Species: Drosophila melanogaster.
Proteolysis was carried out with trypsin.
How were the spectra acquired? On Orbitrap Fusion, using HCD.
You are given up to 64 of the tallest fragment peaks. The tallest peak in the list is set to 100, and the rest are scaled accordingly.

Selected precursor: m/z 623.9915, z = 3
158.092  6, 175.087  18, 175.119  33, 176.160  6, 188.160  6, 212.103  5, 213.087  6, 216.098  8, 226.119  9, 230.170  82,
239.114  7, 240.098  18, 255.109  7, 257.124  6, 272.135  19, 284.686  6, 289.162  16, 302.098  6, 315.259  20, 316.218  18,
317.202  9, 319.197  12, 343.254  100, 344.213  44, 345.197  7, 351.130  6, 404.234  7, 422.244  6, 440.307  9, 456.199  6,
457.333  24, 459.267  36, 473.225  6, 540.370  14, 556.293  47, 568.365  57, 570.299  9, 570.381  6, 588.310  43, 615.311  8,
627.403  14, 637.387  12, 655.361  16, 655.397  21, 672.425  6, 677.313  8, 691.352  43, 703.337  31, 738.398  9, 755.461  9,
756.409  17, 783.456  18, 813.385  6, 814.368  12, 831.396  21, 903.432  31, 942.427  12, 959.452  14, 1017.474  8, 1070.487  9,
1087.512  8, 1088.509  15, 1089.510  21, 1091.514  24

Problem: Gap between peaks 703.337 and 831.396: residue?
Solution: The observed gap, 128.059, agrees with the residue mass of glutamine (Q), 128.059.

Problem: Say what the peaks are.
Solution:
175.119,y1
289.162,y2
459.267,y4
588.310,y5
703.337,y6
831.396,y7
959.452,y8
1087.512,y9
343.254,b1
440.307,b2
568.365,b3
655.397,b4
783.456,b5
158.092,y1-NH3
272.135,y2-NH3
570.299,y5-H2O
813.385,y7-H2O
814.368,y7-NH3
942.427,y8-NH3
1070.487,y9-NH3
637.387,b4-H2O
315.259,a1
540.370,a3
627.403,a4
755.461,a5
216.098,QS internal
226.119,PQ internal
257.124,QQ internal
302.098,DEG internal
230.170,whole tag

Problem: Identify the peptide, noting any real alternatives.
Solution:
1. (+229.16)-LPQSQQQQDEGLNR [99%]

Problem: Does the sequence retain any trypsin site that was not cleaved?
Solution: There are none.